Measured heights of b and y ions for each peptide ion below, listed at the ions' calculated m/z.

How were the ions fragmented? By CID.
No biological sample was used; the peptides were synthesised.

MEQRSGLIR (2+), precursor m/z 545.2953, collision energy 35
m/z 175.119 i 12.0 ann y1+; m/z 261.090 i 2.0 ann b2+; m/z 288.203 i 2.0 ann y2+; m/z 351.224 i 3.0 ann y6++; m/z 389.149 i 1.0 ann b3+; m/z 401.287 i 1.0 ann y3+; m/z 415.254 i 100.0 ann y7++; m/z 458.309 i 6.0 ann y4+; m/z 479.775 i 6.0 ann y8++; m/z 632.282 i 2.0 ann b5+
m/z 701.442 i 10.0 ann y6+; m/z 802.388 i 8.0 ann b7+; m/z 915.472 i 24.0 ann b8+; m/z 958.543 i 12.0 ann y8+

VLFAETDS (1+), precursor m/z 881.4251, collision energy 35
m/z 360.228 i 4.0 ann b3+; m/z 431.265 i 8.0 ann b4+; m/z 451.167 i 3.0 ann y4+; m/z 522.204 i 7.0 ann y5+; m/z 560.308 i 25.0 ann b5+; m/z 661.356 i 25.0 ann b6+; m/z 669.273 i 22.0 ann y6+; m/z 776.383 i 100.0 ann b7+; m/z 782.357 i 2.0 ann y7+

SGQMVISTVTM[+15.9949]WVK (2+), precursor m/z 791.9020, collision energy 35
m/z 246.181 i 2.0 ann y2+; m/z 273.119 i 6.0 ann b3+; m/z 404.160 i 8.0 ann b4+; m/z 432.261 i 18.0 ann y3+; m/z 484.250 i 4.0 ann y8++; m/z 503.228 i 32.0 ann b5+; m/z 540.792 i 4.0 ann y9++; m/z 579.296 i 16.0 ann y4+; m/z 590.326 i 5.0 ann y10++; m/z 616.312 i 39.0 ann b6+
m/z 655.846 i 6.0 ann y11++; m/z 680.344 i 51.0 ann y5+; m/z 703.344 i 19.0 ann b7+; m/z 719.875 i 11.0 ann y12++; m/z 748.386 i 12.0 ann y13++; m/z 779.412 i 32.0 ann y6+; m/z 804.392 i 8.0 ann b8+; m/z 880.460 i 30.0 ann y7+; m/z 903.460 i 9.0 ann b9+; m/z 967.492 i 87.0 ann y8+
m/z 1004.508 i 8.0 ann b10+; m/z 1080.576 i 100.0 ann y9+; m/z 1151.543 i 12.0 ann b11+; m/z 1179.644 i 16.0 ann y10+; m/z 1310.685 i 8.0 ann y11+; m/z 1337.623 i 8.0 ann b12+; m/z 1436.691 i 33.0 ann b13+

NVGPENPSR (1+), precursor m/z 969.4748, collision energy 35
m/z 359.204 i 20.0 ann y3+; m/z 368.193 i 2.0 ann b4+; m/z 473.247 i 100.0 ann y4+; m/z 497.235 i 9.0 ann b5+; m/z 602.289 i 1.0 ann y5+; m/z 611.278 i 9.0 ann b6+; m/z 699.342 i 40.0 ann y6+; m/z 708.331 i 3.0 ann b7+; m/z 756.363 i 28.0 ann y7+; m/z 795.363 i 8.0 ann b8+
m/z 855.432 i 20.0 ann y8+

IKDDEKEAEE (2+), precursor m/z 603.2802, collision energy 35
m/z 242.186 i 11.0 ann b2+; m/z 277.103 i 3.0 ann y2+; m/z 348.140 i 4.0 ann y3+; m/z 357.213 i 5.0 ann b3+; m/z 429.714 i 4.0 ann b7++; m/z 465.232 i 3.0 ann b8++; m/z 472.240 i 24.0 ann b4+; m/z 477.183 i 3.0 ann y4+; m/z 482.691 i 2.0 ann y8++; m/z 529.754 i 57.0 ann b9++
m/z 546.738 i 70.0 ann y9++; m/z 729.378 i 9.0 ann b6+; m/z 734.320 i 25.0 ann y6+; m/z 849.347 i 16.0 ann y7+; m/z 858.420 i 9.0 ann b7+; m/z 929.457 i 22.0 ann b8+; m/z 964.374 i 100.0 ann y8+; m/z 1058.500 i 13.0 ann b9+; m/z 1092.469 i 4.0 ann y9+

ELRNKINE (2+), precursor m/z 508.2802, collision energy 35
m/z 243.134 i 1.6 ann b2+; m/z 262.103 i 26.6 ann y2+; m/z 375.187 i 4.7 ann y3+; m/z 377.732 i 7.8 ann b6++; m/z 387.217 i 3.1 ann y6++; m/z 399.235 i 7.8 ann b3+; m/z 434.754 i 23.4 ann b7++; m/z 443.759 i 100.0 ann y7++; m/z 513.278 i 3.1 ann b4+; m/z 617.325 i 1.6 ann y5+
m/z 641.373 i 18.8 ann b5+; m/z 754.457 i 35.9 ann b6+; m/z 773.426 i 4.7 ann y6+

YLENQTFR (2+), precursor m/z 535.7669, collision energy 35
m/z 175.119 i 3.0 ann y1+; m/z 277.155 i 26.0 ann b2+; m/z 322.187 i 9.0 ann y2+; m/z 397.693 i 2.0 ann y6++; m/z 406.197 i 8.0 ann b3+; m/z 423.235 i 15.0 ann y3+; m/z 454.235 i 6.0 ann y7++; m/z 520.240 i 4.0 ann b4+; m/z 551.294 i 7.0 ann y4+; m/z 648.299 i 6.0 ann b5+
m/z 665.337 i 27.0 ann y5+; m/z 749.346 i 3.0 ann b6+; m/z 794.379 i 100.0 ann y6+; m/z 896.415 i 2.0 ann b7+; m/z 907.463 i 5.0 ann y7+

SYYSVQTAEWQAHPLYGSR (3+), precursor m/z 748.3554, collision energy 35
m/z 251.103 i 8.0 ann b2+; m/z 414.166 i 7.0 ann b3+; m/z 501.198 i 4.0 ann b4+; m/z 514.767 i 4.0 ann y9++; m/z 600.266 i 8.0 ann b5+; m/z 692.373 i 10.0 ann y6+; m/z 728.325 i 5.0 ann b6+; m/z 758.371 i 28.0 ann y13++; m/z 822.400 i 92.0 ann y14++; m/z 829.432 i 7.0 ann y7+
m/z 871.934 i 26.0 ann y15++; m/z 900.469 i 4.0 ann y8+; m/z 915.450 i 70.0 ann y16++; m/z 996.982 i 100.0 ann y17++; m/z 1029.452 i 3.0 ann b9+; m/z 1215.532 i 1.0 ann b10+